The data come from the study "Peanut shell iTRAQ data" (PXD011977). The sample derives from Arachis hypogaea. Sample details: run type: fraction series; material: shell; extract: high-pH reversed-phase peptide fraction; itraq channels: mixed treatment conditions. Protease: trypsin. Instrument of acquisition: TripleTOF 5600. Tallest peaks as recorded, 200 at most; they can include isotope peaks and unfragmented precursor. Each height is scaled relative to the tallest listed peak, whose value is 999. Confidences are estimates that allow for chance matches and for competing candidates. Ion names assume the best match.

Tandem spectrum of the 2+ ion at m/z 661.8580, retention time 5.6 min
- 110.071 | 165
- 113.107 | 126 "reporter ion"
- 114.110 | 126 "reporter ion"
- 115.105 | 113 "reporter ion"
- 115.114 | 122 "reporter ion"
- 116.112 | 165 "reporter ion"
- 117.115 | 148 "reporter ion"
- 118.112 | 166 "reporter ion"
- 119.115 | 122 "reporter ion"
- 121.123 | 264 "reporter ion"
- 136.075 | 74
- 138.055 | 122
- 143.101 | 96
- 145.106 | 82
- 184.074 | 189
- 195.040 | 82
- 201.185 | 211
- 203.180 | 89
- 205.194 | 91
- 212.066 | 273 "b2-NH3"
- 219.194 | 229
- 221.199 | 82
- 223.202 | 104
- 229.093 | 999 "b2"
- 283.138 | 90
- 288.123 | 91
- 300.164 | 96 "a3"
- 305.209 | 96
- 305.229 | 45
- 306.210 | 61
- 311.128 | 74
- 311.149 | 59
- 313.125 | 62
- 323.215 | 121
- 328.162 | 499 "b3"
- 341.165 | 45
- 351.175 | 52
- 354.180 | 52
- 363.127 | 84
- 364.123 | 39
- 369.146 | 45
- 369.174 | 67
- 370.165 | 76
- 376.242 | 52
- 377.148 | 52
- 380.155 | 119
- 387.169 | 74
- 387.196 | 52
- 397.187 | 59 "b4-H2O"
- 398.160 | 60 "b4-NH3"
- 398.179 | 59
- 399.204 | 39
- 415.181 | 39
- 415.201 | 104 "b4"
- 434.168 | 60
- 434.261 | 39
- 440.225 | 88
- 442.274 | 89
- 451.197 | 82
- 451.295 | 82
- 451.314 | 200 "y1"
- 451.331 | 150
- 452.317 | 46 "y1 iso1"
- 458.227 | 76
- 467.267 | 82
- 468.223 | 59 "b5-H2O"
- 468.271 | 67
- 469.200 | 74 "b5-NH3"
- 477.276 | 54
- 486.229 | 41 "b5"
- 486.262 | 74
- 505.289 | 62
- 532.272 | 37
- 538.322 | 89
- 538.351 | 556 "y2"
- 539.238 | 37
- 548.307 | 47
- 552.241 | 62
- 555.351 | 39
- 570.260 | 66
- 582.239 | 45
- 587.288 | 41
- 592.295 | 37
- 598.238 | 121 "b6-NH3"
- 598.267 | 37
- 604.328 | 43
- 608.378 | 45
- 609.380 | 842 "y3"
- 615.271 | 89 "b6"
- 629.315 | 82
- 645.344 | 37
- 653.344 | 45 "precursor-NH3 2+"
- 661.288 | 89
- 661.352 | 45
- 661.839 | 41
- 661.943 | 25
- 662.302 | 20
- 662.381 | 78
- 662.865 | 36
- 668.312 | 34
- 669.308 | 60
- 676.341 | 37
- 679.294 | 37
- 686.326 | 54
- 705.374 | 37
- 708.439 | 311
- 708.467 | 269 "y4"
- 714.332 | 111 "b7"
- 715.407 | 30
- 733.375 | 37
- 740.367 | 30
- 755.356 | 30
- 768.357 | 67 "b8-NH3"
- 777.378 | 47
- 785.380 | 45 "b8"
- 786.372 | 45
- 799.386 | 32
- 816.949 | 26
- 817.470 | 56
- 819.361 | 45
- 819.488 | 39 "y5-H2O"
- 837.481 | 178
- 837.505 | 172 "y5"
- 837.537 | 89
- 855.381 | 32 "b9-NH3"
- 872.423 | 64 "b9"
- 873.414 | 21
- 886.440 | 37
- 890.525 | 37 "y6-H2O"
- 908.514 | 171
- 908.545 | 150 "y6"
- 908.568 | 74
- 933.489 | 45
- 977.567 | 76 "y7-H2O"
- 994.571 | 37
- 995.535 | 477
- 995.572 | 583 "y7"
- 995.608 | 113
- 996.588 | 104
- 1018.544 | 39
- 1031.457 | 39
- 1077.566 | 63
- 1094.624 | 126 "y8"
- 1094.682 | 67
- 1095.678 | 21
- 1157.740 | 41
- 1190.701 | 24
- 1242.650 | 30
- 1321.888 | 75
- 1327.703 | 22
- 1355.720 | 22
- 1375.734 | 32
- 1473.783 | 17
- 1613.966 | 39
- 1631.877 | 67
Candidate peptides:
1. NNVSAEVASK[iTRAQ8plex] | 99%
Mods: an iTRAQ 8-plex tag on K10 | Calculated monoisotopic mass: 1321.7144 Da | Mass error: -9.8 ppm | Explained intensity: 47% | Cleavages seen: 8 of 9 | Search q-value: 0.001